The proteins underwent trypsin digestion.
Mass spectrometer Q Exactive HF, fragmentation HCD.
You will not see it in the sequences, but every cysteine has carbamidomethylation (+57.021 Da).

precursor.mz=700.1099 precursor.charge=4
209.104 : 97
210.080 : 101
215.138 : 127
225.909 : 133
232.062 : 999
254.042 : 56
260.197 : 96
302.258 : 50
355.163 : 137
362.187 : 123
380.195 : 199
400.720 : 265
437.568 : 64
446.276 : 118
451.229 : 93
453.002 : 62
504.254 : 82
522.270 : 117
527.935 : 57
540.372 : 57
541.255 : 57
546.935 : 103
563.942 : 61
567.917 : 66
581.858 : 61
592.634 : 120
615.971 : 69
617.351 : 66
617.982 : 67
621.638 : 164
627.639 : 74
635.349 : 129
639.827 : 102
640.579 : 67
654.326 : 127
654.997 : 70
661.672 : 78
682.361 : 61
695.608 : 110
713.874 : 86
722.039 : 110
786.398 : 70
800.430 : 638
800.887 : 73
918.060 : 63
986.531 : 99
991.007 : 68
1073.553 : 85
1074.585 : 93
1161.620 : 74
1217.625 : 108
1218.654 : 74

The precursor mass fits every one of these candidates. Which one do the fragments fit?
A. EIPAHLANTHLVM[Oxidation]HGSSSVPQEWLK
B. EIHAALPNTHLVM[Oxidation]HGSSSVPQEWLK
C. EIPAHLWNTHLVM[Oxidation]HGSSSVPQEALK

Answer: B
Looking at matched b and y ions, we get 9 for A, 13 for B and 1 for C.

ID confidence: 98%
Interpreted peaks:
209.10  internal HA
215.14  a2
260.20  y2
355.16  internal PQE
362.19  b10(3+)
380.20  b3
400.72  y6(2+)
446.28  y3
451.23  b4
504.25  b5-H2O
522.27  b5
617.35  b6-H2O
635.35  b6
654.33  internal PQEWL
695.61  precursor-H2O(4+)
713.87  b13-NH3(2+)
800.43  y6
800.89  y14(2+)
986.53  y8
1073.55  y9
1217.63  y11